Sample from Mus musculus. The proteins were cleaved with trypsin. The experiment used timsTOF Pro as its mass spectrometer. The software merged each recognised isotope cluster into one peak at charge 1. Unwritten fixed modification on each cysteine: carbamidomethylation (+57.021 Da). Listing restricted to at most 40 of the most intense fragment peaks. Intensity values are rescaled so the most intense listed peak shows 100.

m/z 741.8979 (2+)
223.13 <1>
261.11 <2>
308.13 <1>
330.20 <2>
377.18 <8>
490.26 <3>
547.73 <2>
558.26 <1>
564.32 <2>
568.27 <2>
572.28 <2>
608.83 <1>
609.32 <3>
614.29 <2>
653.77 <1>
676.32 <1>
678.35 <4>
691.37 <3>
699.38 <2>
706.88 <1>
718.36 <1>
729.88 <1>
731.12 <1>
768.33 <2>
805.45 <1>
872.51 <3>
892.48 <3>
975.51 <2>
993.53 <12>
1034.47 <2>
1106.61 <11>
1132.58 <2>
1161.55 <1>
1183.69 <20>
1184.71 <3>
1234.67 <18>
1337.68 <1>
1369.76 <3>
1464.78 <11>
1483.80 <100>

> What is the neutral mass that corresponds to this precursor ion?
The calculation (m/z − 1.00728) × 2 returns 1481.781 Da.

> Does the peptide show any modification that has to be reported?
Yes. Mods: hydroxyisobutyrylation on K6.

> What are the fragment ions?
* 377.18 = b(3)
* 608.83 = y(10)-18^2
* 678.35 = y(6)
* 691.37 = y(11)^2
* 805.45 = b(6)
* 892.48 = y(7)
* 993.53 = y(8)
* 1106.61 = y(9)
* 1132.58 = b(9)-18
* 1234.67 = y(10)

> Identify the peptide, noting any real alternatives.
TFQLTK[hydroxyisobutyryl]DMVSVK
Match probability: 90%

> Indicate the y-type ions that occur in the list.
y6, y7, y8, y9, y10 and y11.

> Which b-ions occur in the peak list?
b3 and b6.

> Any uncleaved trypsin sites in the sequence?
There are none.